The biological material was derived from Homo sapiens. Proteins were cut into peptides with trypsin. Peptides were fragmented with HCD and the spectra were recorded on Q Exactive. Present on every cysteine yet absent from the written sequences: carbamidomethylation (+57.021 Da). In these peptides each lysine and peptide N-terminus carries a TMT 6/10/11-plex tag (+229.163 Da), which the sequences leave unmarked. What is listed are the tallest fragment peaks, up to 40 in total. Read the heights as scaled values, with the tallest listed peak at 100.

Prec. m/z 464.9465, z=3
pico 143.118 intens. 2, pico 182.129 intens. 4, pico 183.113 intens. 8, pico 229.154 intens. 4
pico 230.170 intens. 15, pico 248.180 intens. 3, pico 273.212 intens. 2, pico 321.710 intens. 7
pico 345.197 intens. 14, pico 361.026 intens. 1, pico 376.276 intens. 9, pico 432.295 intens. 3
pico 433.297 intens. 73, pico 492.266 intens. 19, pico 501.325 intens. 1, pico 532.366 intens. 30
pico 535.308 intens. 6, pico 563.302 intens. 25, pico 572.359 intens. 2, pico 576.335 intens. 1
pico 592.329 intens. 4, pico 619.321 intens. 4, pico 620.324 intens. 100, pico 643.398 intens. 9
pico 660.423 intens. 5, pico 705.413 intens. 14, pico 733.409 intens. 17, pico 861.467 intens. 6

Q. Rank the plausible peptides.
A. DFAGIQVGK [0.99]

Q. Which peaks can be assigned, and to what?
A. 620.32 b(4) | 433.30 y(2) | 532.37 y(3) | 563.30 b(3) | 492.27 b(2) | 733.41 b(5) | 230.17 cleaved tag | 345.20 b(1) | 705.41 a(5) | 643.40 y(4)-NH3 | 376.28 y(1) | 535.31 a(3) | 861.47 b(6) | 660.42 y(4) | 592.33 a(4)